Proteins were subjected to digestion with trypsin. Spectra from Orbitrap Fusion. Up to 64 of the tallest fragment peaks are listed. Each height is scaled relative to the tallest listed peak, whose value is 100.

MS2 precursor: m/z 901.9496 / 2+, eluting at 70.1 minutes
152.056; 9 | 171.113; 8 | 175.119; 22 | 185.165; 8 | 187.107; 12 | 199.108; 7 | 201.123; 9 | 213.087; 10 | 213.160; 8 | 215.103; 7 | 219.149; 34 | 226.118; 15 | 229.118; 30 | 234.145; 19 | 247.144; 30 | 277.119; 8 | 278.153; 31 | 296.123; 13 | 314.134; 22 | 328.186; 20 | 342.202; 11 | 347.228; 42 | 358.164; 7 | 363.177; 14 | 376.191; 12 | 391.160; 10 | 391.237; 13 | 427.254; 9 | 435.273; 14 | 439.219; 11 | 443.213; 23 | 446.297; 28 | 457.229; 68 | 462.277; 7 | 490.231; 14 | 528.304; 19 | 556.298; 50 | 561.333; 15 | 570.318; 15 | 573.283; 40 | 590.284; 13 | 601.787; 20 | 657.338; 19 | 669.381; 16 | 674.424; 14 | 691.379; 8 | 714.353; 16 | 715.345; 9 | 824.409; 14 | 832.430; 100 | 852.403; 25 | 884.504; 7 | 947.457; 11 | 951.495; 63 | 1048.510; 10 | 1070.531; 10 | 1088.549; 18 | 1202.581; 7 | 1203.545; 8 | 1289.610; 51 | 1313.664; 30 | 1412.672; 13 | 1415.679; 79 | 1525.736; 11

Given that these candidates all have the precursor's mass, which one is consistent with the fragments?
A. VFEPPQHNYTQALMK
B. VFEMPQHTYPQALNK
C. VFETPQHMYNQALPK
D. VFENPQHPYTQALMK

Best fit: D
For the b and y ions, the match counts are 10 for A, 5 for B, 4 for C and 16 for D.

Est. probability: 99%
Peak assignments: a2 219.149, b2 247.144, y2 278.153, PQH internal 363.177, b3 376.191, FEN internal 391.160, y3 391.237, y4 462.277, b4 490.231, y11^2+ 657.338, y6 691.379, y12^2+ 714.353, b6 715.345, a7 824.409, b7 852.403, y8 951.495, y9-H2O 1070.531, y9 1088.549, y11 1313.664, b12 1412.672, b13 1525.736